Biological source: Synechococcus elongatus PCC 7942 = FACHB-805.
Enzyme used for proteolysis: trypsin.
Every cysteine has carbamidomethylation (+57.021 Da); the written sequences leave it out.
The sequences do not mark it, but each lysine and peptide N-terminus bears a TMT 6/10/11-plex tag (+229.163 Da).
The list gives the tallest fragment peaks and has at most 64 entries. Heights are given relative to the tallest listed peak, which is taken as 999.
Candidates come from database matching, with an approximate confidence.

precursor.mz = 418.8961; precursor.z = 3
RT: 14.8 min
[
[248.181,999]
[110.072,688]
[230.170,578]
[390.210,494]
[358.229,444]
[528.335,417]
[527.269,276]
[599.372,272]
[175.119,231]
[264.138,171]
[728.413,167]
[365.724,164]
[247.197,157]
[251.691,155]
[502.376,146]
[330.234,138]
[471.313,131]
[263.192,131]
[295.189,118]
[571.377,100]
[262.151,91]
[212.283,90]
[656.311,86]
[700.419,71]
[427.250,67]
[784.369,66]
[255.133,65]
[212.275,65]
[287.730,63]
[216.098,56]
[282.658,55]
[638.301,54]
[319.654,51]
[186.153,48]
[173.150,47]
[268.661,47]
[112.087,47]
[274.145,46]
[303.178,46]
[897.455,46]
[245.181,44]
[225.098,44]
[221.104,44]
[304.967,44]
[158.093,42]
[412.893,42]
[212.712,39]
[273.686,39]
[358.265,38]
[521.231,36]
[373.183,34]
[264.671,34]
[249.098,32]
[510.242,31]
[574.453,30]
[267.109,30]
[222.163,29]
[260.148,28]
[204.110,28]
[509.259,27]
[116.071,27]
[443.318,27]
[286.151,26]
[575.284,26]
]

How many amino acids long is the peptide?
A total of 9 residues.

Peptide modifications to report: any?
No, nothing to report.

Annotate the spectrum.
110.07 -> immonium H; 112.09 -> immonium R-NH3; 158.09 -> y1-NH3; 175.12 -> y1; 216.10 -> int(SQ); 225.10 -> int(HS); 230.17 -> whole tag; 249.10 -> int(EH-H2O); 255.13 -> y4-H2O++; 264.14 -> y4++; 267.11 -> int(EH); 286.15 -> y2-NH3; 303.18 -> y2; 319.65 -> y5-H2O++; 330.23 -> a1; 358.23 -> b1; 373.18 -> y3-NH3; 390.21 -> y3; 412.89 -> precursor-H2O+++; 443.32 -> a2; 471.31 -> b2; 509.26 -> y4-H2O; 510.24 -> y4-NH3; 527.27 -> y4; 528.34 -> b3; 571.38 -> a4; 599.37 -> b4; 638.30 -> y5-H2O; 656.31 -> y5; 700.42 -> a5; 728.41 -> b5; 784.37 -> y7; 897.46 -> y8

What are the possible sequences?
QLGAEHSQR
Chance of being right: 0.99

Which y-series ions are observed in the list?
y1, y2, y3, y4, y5, y7 and y8.

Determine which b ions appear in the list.
b1, b2, b3, b4 and b5.

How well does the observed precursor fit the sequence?
Taking 418.8966 as the calculated m/z, the error equals -1.2 ppm.